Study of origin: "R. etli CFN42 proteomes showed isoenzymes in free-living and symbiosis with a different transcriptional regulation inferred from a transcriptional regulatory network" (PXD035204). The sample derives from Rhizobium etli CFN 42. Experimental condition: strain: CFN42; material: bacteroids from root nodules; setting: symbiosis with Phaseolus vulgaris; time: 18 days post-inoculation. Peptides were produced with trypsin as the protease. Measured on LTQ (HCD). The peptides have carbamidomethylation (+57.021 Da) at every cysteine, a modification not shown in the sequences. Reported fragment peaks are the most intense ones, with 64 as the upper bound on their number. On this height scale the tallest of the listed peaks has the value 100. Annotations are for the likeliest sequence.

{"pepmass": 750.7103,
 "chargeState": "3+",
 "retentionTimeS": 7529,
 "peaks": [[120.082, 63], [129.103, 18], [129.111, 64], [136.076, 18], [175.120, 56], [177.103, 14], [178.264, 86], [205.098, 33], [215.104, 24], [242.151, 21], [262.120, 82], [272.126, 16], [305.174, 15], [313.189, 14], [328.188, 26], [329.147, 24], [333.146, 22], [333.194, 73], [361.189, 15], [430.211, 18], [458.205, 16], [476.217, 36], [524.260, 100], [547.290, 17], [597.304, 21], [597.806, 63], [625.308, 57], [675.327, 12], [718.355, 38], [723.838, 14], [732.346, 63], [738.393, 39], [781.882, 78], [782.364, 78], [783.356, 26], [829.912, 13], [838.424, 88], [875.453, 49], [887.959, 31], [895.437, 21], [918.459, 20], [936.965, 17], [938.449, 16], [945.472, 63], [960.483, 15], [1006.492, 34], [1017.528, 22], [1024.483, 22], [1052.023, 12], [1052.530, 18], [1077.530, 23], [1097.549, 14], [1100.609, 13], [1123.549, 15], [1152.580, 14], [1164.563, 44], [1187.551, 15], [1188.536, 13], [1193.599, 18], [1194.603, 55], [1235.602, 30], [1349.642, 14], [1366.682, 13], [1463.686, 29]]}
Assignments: 524.260 -> y(4), 838.424 -> y(15)(2+), 262.120 -> b(3), 781.882 -> y(14)(2+), 333.194 -> a(4), 120.082 -> immonium F, 732.346 -> y(13)(2+), 945.472 -> y(17)(2+), 625.308 -> y(5), 175.120 -> y(1), 875.453 -> y(7), 1164.563 -> y(10), 738.393 -> y(6), 476.217 -> b(5), 1006.492 -> y(8), 205.098 -> b(2), 887.959 -> y(16)(2+), 1235.602 -> y(11), 1463.686 -> y(13), 328.188 -> int DVL, 329.147 -> int GGVD, 215.104 -> int VD, 1077.530 -> y(9), 1052.530 -> y(20)(2+) iso1, 936.965 -> y(17)-NH3(2+), 272.126 -> int GVD, 458.205 -> b(5)-H2O, 361.189 -> b(4), 177.103 -> a(2), 1349.642 -> y(12), 723.838 -> y(13)-NH3(2+), 829.912 -> y(15)-NH3(2+), 675.327 -> y(12)(2+), 1052.023 -> y(20)(2+)
Call: FGGVDVLVNNASAMHLTPHDR 99%
Precursor mass error: +3.5 ppm; Matched intensity: 62%; Bond coverage: 18 of 20; Species: Rhizobium etli; Measured neutral mass: 2249.109 Da; Order not shown by the fragments: P18-D20